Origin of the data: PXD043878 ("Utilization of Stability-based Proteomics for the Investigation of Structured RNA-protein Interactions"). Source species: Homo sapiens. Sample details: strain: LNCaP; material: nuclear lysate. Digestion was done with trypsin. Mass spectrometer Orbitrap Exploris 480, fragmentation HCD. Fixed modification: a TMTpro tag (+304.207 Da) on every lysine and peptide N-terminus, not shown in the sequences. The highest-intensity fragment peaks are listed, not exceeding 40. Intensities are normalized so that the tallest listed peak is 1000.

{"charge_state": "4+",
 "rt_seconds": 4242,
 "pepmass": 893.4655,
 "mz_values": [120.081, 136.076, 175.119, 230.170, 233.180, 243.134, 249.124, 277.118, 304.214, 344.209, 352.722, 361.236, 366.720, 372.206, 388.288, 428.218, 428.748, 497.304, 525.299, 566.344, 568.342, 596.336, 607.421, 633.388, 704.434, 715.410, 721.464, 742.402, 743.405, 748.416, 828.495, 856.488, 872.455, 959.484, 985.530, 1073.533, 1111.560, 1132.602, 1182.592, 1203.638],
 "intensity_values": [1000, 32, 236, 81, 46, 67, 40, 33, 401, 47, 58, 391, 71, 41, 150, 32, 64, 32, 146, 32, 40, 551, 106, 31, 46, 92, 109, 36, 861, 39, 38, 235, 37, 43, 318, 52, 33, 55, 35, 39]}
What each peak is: y1 +R 175.119, y2 +K 607.421, y2²⁺ 304.214, y3 +N 721.464, y3²⁺ 361.236, y4 +C[Trioxidation] 872.455, y5 +S 959.484, y6 +N 1073.533, b2 +GY 525.299, b3 +A 596.336, b4 +F 743.405, b5 +I 856.488, b6 +E 985.530, b7 +F 1132.602, b8 +A 1203.638, y3-NH3 704.434, y3-NH3²⁺ 352.722, y4-NH3²⁺ 428.218, a2 497.304, a3 568.342, a4 715.410, a5 828.495, int. IE 243.134, int. EF-CO 249.124, int. EF 277.118, int. AKE 633.388, int. EDAK 748.416, imm. F 120.081, imm. Y 136.076
Top candidate: GYAFIEFASFEDAKEALNSC[Trioxidation]NKR, 90%
Modifications: trioxidation on C20
Chemical formula: C140[13C]21H247N33[15N]6O49S
Intensity explained: 89%
Cleavages seen: 13 of 22
Protein: Nucleolin (NCL, P19338)
Location: 524-546